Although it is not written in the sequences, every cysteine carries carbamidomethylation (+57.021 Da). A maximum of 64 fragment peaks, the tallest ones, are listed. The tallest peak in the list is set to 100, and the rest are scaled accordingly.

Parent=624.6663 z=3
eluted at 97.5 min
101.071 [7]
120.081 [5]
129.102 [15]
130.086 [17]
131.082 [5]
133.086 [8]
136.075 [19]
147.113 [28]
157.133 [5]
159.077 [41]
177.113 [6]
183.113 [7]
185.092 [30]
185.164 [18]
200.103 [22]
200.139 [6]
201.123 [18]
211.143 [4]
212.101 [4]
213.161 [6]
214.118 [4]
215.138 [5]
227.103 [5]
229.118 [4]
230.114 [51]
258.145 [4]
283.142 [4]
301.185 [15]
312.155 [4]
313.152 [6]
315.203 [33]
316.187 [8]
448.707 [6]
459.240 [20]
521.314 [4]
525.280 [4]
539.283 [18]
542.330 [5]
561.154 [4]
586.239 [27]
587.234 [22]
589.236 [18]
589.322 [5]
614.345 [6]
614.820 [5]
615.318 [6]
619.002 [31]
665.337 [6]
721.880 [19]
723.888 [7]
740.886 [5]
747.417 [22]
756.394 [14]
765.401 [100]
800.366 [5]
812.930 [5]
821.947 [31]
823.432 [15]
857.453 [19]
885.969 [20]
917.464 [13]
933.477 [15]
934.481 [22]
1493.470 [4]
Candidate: TGAISLTREGSQELNPAK
Probability: 0.99
Runners-up: none found
Molecular formula: C78H134N24O29
Theoretical neutral mass: 1870.9749 Da
Precursor mass error: +1.2 ppm
Backbone bonds with an ion: 10 of 17
Species: Homo sapiens
Neutral mass: 1870.977 Da
Peak identities: y1 = 147.11 | y3 = 315.20 | y5 = 542.33 | y11(2+) = 614.82 | y12(2+) = 665.34 | y13(2+) = 721.88 | y14(2+) = 765.40 | y15(2+) = 821.95 | y16(2+) = 857.45 | y17(2+) = 885.97 | b2 = 159.08 | b3 = 230.11 | y1-18 = 129.10 | y1-17 = 130.09 | y2-18 = 200.14 | y2-17 = 201.12 | y14-18(2+) = 756.39 | y15-18(2+) = 812.93 | b3-18 = 212.10 | a2 = 131.08 | internal-LT = 215.14 | internal-NPA = 283.14 | immonium Q = 101.07 | y11(2+) 13C = 615.32

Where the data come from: Source organism: Homo sapiens. Sample conditions: material: colorectal tissue, microdissected cells (FFPE); clinical group: normal mucosa. The protein sample was treated with trypsin for digestion. Peptide fragmentation: HCD.